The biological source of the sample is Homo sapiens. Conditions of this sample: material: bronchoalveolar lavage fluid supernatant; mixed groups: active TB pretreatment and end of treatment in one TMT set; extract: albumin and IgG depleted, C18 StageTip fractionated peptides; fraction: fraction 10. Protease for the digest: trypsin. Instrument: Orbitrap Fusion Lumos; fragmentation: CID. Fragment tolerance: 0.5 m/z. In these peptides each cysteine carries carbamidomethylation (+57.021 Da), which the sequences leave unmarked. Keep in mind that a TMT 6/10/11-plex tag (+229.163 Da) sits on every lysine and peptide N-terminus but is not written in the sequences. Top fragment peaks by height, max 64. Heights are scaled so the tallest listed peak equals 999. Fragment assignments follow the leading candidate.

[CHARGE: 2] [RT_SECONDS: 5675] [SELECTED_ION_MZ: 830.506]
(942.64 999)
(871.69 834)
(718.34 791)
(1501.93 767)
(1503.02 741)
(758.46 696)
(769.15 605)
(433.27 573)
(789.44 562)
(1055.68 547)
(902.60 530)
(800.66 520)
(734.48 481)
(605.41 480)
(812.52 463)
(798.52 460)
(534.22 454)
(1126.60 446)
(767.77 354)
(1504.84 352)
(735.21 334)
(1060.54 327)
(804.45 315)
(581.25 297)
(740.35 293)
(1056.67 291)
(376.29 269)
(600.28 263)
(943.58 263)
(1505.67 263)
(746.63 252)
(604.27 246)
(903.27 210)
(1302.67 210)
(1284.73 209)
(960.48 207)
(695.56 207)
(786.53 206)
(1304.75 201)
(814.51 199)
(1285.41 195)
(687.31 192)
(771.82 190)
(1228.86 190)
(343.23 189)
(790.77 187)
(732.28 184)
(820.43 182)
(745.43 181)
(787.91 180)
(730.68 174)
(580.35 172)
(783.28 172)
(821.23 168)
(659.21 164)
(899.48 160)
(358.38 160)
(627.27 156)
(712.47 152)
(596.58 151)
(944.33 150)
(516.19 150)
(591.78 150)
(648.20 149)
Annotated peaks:
376.29 → y1
433.27 → y2
534.22 → y3
605.41 → y4
718.34 → y5
789.44 → y6
902.60 → y7
1060.54 → y9
1302.67 → y11
600.28 → b4
687.31 → b5
758.46 → b6
871.69 → b7
942.64 → b8
1055.68 → b9
1126.60 → b10
1284.73 → b12
740.35 → b6-H2O
358.38 → b2 or y1-H2O
943.58 → b8 iso1
1056.67 → b9 iso1
Candidate: GALESAIAIATGK, 0.99
Explained intensity: 45%
Protein: Pro-cathepsin H (CTSH, P09668)
Protein positions: 148-160
Protein's organism: Homo sapiens
Neutral mass: 1658.997 Da